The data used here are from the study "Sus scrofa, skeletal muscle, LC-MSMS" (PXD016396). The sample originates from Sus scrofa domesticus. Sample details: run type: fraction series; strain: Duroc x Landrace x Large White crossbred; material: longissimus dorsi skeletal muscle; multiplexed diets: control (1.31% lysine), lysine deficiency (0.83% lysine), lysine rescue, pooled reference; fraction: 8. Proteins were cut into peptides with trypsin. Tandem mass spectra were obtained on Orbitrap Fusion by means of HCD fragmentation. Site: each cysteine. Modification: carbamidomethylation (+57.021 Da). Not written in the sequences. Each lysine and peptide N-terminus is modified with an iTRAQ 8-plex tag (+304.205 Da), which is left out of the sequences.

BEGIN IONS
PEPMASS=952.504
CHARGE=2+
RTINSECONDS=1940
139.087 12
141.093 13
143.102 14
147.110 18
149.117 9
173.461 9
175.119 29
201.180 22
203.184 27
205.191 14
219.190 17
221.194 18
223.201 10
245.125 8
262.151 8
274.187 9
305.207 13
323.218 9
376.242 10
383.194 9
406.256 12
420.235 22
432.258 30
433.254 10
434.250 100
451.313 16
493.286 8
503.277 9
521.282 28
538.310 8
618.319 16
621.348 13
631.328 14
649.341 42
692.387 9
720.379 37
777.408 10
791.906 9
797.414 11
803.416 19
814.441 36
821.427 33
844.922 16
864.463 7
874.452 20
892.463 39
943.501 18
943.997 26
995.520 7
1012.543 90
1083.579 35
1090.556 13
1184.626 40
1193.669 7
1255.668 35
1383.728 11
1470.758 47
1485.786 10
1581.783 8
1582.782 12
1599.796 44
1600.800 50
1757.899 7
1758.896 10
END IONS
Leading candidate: ESQATAPTPVGEAVSR (confident)
Mods: only the fixed ones
Formula: C73[13C]7H134N23[15N]O29
Calculated monoisotopic mass: 1902.9954 Da
Intensity explained: 65%
Bonds covered: 11 of 15
Measured neutral mass: 1902.993 Da
Order not fixed by the main ion series: P7-T8, P9-V10, G11-E12, A13-V14
Peak identities: 175.119 (y1 +R); 262.151 (y2 +S); 432.258 (y4 +AV); 618.319 (y6 +GE); 814.441 (y8 +PV); 1012.543 (y10 +PT); 1083.579 (y11 +A); 1184.626 (y12 +T); 1255.668 (y13 +A); 1383.728 (y14 +Q); 1470.758 (y15 +S); 434.250 (b1 +E); 521.282 (b2 +S); 649.341 (b3 +Q); 720.379 (b4 +A); 821.427 (b5 +T); 892.463 (b6 +A); 1090.556 (b8 +PT); 245.125 (y2-NH3); 797.414 (y8-NH3); 995.520 (y10-NH3); 503.277 (b2-H2O); 631.328 (b3-H2O); 803.416 (b5-H2O); 874.452 (b6-H2O); 406.256 (a1); 493.286 (a2); 621.348 (a3); 692.387 (a4); 943.501 (precursor-H2O++); 943.997 (precursor-NH3++); 383.194 (int(PVGE))